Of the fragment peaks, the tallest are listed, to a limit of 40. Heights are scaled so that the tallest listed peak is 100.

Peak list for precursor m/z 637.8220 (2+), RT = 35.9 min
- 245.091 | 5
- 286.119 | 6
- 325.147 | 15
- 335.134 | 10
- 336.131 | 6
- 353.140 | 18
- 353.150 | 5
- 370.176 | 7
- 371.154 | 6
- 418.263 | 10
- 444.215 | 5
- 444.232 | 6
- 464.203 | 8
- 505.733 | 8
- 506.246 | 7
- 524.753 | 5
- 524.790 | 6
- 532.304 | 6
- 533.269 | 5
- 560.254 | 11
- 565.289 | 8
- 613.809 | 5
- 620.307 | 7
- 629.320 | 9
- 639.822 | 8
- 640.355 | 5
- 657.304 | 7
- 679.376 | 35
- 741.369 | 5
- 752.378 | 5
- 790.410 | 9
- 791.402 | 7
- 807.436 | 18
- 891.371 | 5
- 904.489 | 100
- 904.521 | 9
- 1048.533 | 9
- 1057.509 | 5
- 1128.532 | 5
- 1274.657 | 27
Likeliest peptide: EPGSPQFNSALK - secure
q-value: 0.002
From protein: TonB-dependent receptor (Fjoh_0821, A5FLQ6)
Location: 484-495
Termini: one end was not made by the enzyme
Order not shown by the fragments: E1-P2, G3-S4, S9-L11
Fragment annotation:
418.26	y4
532.30	y5
679.38	y6
807.44	y7
904.49	y8
1048.53	y10
371.15	b4
1128.53	b11
790.41	y7-NH3
444.23	y8-NH3^2+
353.15	b4-H2O
629.32	precursor-NH3^2+

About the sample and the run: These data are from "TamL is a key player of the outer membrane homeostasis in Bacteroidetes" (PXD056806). The origin of the sample is Flavobacterium johnsoniae. Conditions of this sample: medium: CYE medium. Enzyme: trypsin. Spectra from timsTOF Pro.